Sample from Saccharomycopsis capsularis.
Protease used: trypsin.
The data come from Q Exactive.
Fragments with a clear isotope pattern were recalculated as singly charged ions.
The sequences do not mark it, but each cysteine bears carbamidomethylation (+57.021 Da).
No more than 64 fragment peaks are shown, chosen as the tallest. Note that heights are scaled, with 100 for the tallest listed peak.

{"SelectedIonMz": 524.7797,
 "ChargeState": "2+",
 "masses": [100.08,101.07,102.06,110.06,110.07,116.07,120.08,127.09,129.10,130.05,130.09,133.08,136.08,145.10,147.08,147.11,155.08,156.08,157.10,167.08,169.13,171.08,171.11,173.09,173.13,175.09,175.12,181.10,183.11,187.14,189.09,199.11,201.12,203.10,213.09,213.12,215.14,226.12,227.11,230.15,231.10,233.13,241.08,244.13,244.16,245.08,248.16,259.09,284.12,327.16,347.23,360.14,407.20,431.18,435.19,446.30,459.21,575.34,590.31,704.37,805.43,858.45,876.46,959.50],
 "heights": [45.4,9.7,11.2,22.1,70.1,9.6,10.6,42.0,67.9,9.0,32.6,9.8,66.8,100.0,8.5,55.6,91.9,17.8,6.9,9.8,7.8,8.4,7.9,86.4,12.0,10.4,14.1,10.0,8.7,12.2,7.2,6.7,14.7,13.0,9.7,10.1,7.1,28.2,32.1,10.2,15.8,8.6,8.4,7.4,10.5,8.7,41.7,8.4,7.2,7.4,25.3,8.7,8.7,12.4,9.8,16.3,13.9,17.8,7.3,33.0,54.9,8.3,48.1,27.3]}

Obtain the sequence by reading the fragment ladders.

A precursor at m/z 524.7797 with charge 2+ means a neutral mass of 1047.545 Da.

y ladder (C-terminus first), start = water + proton (19.018):
y1 147.11: +128.09 = K
y2 248.16: +101.05 = T
y3 347.23: +99.07 = V
y4 446.30: +99.07 = V
y5 575.34: +129.04 = E
y6 704.37: +129.03 = E
y7 805.43: +101.06 = T
y8 876.46: +71.03 = A
From the last y ion up to MH+: 172.09 = possibly A + T (order not shown)

b ions, from the N-terminus, starting at a proton (1.007):
b2 173.09: +172.08 = possibly A + T (order not shown)
b3 244.13: +71.04 = A

Result: (172.08 Da)ATEEVVTK, incomplete where a mass is shown.

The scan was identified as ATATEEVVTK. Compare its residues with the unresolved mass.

172.08: AT, 172.085 by calculation
Its calculated mass is 1047.545 Da, and the precursor gives 1047.545.

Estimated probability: 99%
Explained peaks: y1 (147.11) | y2 (248.16) | y3 (347.23) | y4 (446.30) | y5 (575.34) | y6 (704.37) | y7 (805.43) | y8 (876.46) | b2 (173.09) | b3 (244.13) | y1-18 (129.10) | y1-17 (130.09) | y2-18 (230.15) | y8-18 (858.45) | y9-18 (959.50) | b2-18 (155.08) | b3-18 (226.12) | b4-18 (327.16) | a2 (145.10) | int(VT-28) (173.13) | int(VT-18) (183.11) | int(VT) (201.12) | int(TE-28) (203.10) | int(TE-18) (213.09) | int(TE) (231.10) | int(EE-18) (241.08) | int(EE) (259.09) | int(TEE) (360.14) | int(ATEE) (431.18) | int(TEEV) (459.21) | Imm-E (102.06)